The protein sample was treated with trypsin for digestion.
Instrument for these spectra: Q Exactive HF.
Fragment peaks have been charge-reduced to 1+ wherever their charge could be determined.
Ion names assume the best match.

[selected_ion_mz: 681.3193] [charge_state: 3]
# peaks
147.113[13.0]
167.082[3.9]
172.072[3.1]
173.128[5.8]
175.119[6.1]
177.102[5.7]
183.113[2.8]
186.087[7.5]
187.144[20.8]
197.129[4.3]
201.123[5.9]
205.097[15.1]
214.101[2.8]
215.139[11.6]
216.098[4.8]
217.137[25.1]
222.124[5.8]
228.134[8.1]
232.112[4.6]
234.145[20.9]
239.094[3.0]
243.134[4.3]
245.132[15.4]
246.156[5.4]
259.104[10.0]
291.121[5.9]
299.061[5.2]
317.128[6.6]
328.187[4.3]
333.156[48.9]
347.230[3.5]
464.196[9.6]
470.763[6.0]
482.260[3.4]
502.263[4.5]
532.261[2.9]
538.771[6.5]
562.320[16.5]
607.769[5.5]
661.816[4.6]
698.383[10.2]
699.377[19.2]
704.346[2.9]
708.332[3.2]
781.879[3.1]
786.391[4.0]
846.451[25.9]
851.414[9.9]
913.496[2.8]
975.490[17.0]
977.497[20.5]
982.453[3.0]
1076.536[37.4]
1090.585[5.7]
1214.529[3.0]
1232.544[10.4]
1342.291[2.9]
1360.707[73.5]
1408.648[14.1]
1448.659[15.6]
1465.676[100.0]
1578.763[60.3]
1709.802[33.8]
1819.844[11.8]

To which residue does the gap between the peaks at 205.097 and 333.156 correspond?
The two peaks differ by 128.059; this matches glutamine (Q), residue mass 128.059.

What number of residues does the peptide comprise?
Peptide length = 18 residues.

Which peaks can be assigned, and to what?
{"y1": 147.11, "internal IS-CO": 173.13, "a2": 177.10, "internal IS-H2O": 183.11, "internal GQ": 186.09, "internal IS": 201.12, "b2": 205.10, "internal SQ": 216.10, "internal ML-CO": 217.14, "y2": 234.15, "internal ML": 245.13, "internal GSN": 259.10, "internal GQM": 317.13, "b3": 333.16, "y3": 347.23, "b4": 464.20, "y9^2": 538.77, "y5": 562.32, "y6": 699.38, "y7": 846.45, "y8": 975.49, "y9": 1076.54, "y12": 1408.65, "y13-NH3": 1448.66, "y13": 1465.68, "y14": 1578.76, "y15": 1709.80, "y16-H2O": 1819.84}

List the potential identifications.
{"FGQMLGSNMTEFHSQISK": "99%"}

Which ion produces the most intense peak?
Ion y13 is the peak at m/z 1465.676: the last 13 residues (GSNMTEFHSQISK), charge 1+.

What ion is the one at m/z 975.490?
For m/z 975.490, the assignment is y8: the last 8 residues (EFHSQISK), charge 1+.